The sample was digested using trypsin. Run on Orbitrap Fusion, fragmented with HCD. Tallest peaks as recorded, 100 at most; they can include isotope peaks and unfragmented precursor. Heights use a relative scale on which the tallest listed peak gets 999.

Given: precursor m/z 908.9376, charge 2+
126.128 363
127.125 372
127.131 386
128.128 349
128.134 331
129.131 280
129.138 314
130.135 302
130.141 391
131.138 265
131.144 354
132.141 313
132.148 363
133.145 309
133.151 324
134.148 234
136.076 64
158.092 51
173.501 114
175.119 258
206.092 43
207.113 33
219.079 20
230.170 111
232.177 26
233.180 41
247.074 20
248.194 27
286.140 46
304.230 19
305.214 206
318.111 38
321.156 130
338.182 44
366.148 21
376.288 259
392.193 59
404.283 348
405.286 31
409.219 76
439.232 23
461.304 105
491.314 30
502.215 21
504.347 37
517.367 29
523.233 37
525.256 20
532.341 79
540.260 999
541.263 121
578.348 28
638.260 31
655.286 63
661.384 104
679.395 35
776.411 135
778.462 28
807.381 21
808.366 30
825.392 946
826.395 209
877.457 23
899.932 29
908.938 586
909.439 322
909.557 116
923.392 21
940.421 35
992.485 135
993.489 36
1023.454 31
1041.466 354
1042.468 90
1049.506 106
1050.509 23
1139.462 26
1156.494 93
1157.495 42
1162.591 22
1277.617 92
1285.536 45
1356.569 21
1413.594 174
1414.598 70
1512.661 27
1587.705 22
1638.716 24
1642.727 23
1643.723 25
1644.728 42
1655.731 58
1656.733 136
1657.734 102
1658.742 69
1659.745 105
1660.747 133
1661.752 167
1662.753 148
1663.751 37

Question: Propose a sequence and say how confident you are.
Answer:
1. (+304.21)-VGAEDTDGIDMAYR	0.99

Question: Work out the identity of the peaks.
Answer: tag reporter at 126.128, tag reporter at 127.125, tag reporter at 127.131, tag reporter at 128.128, tag reporter at 128.134, tag reporter at 129.131, tag reporter at 129.138, tag reporter at 130.135, tag reporter at 130.141, tag reporter at 131.138, tag reporter at 131.144, tag reporter at 132.141, tag reporter at 132.148, tag reporter at 133.145, tag reporter at 133.151, tag reporter at 134.148, immonium Y at 136.076, y1-NH3 at 158.092, y1 at 175.119, int DM-CO at 219.079, int DM at 247.074, int DGI at 286.140, cleaved tag at 305.214, int DMA at 318.111, y2-NH3 at 321.156, y2 at 338.182, int MAY at 366.148, a1 at 376.288, y3-NH3 at 392.193, b1 at 404.283, b1 13C at 405.286, y3 at 409.219, b2 at 461.304, a3 at 504.347, y4-NH3 at 523.233, b3 at 532.341, y4 at 540.260, y4 13C at 541.263, y5-NH3 at 638.260, y5 at 655.286, b4 at 661.384, b5 at 776.411, y7-H2O at 807.381, y7-NH3 at 808.366, y7 at 825.392, y7 13C at 826.395, b6 at 877.457, p-H2O^2+ at 899.932, p^2+ at 908.938, p^2+ 13C at 909.439, y8-NH3 at 923.392, y8 at 940.421, b7 at 992.485, b7 13C at 993.489, y9-H2O at 1023.454, y9 at 1041.466, y9 13C at 1042.468, b8 at 1049.506, b8 13C at 1050.509, y10-NH3 at 1139.462, y10 at 1156.494, y10 13C at 1157.495, b9 at 1162.591, b10 at 1277.617, y11 at 1285.536, y12 at 1356.569, y13 at 1413.594, y13 13C at 1414.598

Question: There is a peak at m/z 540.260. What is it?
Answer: Ion y4 is the peak at m/z 540.260: the last 4 residues (MAYR), charge 1+.

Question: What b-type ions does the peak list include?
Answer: b1, b2, b3, b4, b5, b6, b7, b8, b9 and b10.

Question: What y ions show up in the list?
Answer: y1, y2, y3, y4, y5, y7, y8, y9, y10, y11, y12 and y13.